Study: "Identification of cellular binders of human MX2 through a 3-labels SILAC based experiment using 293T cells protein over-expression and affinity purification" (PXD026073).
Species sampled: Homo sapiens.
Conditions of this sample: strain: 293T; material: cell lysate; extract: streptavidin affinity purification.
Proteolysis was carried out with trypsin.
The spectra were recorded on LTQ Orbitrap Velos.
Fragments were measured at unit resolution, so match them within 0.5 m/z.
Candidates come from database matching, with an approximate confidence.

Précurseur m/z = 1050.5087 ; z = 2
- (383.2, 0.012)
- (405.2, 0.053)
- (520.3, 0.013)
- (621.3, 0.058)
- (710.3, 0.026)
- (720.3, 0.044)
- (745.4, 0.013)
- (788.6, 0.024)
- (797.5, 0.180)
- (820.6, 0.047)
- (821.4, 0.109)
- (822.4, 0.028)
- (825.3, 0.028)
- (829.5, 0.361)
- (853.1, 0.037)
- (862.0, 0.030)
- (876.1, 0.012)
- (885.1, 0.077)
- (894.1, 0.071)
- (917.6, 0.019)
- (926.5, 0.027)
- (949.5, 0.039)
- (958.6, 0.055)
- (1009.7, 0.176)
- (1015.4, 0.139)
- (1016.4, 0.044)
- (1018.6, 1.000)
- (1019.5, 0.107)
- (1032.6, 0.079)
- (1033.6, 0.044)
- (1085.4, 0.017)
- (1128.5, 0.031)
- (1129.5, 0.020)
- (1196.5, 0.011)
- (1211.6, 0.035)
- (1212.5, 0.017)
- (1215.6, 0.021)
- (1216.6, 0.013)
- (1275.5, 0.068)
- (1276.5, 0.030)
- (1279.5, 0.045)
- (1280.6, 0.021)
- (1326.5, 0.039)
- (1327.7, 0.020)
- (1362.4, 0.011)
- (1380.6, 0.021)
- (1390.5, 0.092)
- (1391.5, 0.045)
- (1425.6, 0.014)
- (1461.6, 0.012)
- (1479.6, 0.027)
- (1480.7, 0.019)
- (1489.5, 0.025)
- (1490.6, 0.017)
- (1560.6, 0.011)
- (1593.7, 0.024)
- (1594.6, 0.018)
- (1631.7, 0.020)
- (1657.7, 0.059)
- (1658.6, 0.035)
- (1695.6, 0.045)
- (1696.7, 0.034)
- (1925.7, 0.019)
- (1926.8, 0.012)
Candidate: ALEEPAVDM[Oxidation]LH[Carbamidomethyl]TVTDMVR [high, 90%]
Mods: oxidation on M9 and carbamidomethylation on H11 | Theoretical neutral mass: 2099.0027 Da | Error: +0.1 ppm | Matched intensity: 44% | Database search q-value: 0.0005 | From protein: Interferon-induced GTP-binding protein Mx1 (MX1, P20591) | Residues: 464-481 | Protein's organism: Homo sapiens | Precursor neutral mass: 2099.003 Da | Order taken from the database: A1-L2, P5-A6, T14-D15, M16-R18
Marked peaks: 829.5 (y14²⁺), 1015.4 (y8), 821.4 (y7), 1390.5 (y11), 894.1 (y15²⁺), 1275.5 (y10), 1657.7 (y14), 621.3 (y5), 958.6 (y16²⁺), 405.2 (y3), 1695.6 (b15), 1391.5 (y11 iso1), 1279.5 (b11), 1016.4 (y8 iso1), 720.3 (y6), 949.5 (y16-H2O²⁺), 1658.6 (y14 iso1), 1696.7 (b15 iso1), 1128.5 (y9), 1276.5 (y10 iso1), 822.4 (y7 iso1), 825.3 (b8), 1479.6 (b13), 710.3 (b7), 1489.5 (y12), 1380.6 (b12), 1280.6 (b11 iso1), 1129.5 (y9 iso1), 1480.7 (b13 iso1), 1490.6 (y12 iso1), 1085.4 (b10), 1461.6 (b13-H2O)